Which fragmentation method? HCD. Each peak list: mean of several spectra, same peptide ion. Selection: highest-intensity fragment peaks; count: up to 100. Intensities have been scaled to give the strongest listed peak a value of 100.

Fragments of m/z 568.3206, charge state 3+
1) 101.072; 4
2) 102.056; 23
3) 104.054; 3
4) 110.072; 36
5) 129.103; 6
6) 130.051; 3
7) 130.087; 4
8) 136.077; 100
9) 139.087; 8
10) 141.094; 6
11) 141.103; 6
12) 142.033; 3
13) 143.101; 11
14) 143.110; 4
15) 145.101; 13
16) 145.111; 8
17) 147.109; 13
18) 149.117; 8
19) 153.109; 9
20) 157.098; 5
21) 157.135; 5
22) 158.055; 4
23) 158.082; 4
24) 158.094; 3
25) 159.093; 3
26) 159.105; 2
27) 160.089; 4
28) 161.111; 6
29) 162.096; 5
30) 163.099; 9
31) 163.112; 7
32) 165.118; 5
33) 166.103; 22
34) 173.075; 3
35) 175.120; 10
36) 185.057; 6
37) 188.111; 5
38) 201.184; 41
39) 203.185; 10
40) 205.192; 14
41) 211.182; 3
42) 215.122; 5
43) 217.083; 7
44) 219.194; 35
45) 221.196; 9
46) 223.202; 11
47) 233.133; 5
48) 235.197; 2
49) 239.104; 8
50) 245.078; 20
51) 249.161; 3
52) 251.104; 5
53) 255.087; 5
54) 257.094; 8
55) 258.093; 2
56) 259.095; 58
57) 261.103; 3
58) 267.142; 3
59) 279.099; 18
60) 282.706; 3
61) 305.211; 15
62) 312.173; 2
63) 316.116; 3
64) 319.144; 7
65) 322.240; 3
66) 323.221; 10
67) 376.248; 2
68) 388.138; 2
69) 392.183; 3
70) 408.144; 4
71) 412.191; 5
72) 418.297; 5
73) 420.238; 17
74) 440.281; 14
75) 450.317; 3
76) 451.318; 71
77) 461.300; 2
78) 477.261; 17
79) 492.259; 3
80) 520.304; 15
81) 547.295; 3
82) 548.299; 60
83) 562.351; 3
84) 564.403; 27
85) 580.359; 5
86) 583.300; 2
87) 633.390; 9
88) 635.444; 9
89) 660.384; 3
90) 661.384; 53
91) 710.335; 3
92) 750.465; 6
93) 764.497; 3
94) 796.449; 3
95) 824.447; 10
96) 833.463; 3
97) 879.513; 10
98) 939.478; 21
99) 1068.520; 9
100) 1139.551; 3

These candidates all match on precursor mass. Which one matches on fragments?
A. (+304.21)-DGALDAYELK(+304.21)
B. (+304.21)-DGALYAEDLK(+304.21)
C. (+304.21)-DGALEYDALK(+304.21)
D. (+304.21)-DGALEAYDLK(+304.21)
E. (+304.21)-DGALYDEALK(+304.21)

Answer: E

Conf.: 0.99
Matched peaks:
imm. Y: 136.08
y1: 451.32
b3: 548.30
b4: 661.38
y2: 564.40
imm. E: 102.06
b6: 939.48
b1: 420.24
b2: 477.26
tag ion: 305.21
a3: 520.30
y5: 879.51
b5: 824.45
b7: 1068.52
y3: 635.44
a4: 633.39
int YDE: 408.14
b8: 1139.55
int LYD: 392.18
int DEA: 316.12
y2++: 282.71
a5: 796.45